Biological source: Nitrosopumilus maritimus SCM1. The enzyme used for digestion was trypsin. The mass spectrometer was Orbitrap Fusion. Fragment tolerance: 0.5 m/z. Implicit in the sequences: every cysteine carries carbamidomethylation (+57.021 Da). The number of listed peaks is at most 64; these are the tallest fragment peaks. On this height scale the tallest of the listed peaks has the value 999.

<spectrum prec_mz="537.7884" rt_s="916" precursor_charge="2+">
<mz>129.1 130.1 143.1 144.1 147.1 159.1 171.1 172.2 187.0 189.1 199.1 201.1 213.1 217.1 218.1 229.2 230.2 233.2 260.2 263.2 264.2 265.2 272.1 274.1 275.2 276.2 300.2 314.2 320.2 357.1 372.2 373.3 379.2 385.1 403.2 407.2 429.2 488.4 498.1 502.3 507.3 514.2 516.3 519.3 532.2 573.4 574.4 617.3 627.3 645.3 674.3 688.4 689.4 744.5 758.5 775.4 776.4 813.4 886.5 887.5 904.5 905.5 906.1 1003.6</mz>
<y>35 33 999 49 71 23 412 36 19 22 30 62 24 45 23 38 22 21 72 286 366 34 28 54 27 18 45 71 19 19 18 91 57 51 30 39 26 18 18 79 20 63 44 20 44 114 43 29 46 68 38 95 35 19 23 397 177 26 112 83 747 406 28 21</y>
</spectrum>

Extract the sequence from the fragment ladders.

The precursor ion (m/z 537.7884, charge 2+) has a neutral mass of 1073.562 Da.

y series, C-terminal residue first, counted from water plus a proton (19.018):
y1 147.1: +128.1 = K/Q
y2 260.2: +113.1 = L/I
y3 373.3: +113.1 = L/I
y5 573.4: +200.1 = a gap consistent with A + E, or L/I + S, or T + V
y6 688.4: +115.0 = D
y7 775.4: +87.0 = S
y8 904.5: +129.1 = E
y9 1003.6: +99.1 = V
From the final y ion to the whole peptide (MH+): 71.0 = A

b ladder as read from the N-terminus, with a proton (1.007) as the base:
b2 171.1: +170.1 = a gap consistent with A + V, or G + L/I
b3 300.2: +129.1 = E

From these steps alone: AVESD[200.1 Da]LL(K/Q). Read L as L or I.

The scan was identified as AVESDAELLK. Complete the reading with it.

200.1: AE, 200.080 by calculation
Total: 1073.560 Da calculated, 1073.562 Da from the precursor.

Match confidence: very strong, 99%
Assignments:
129.1 → y_1-H2O
143.1 → a_2
147.1 → y_1
171.1 → b_2
260.2 → y_2
272.1 → a_3
300.2 → b_3
373.3 → y_3
573.4 → y_5
574.4 → y_5 13C
674.3 → a_7
688.4 → y_6
689.4 → y_6 13C
758.5 → y_7-NH3
775.4 → y_7
776.4 → y_7 13C
886.5 → y_8-H2O
904.5 → y_8
905.5 → y_8 13C
1003.6 → y_9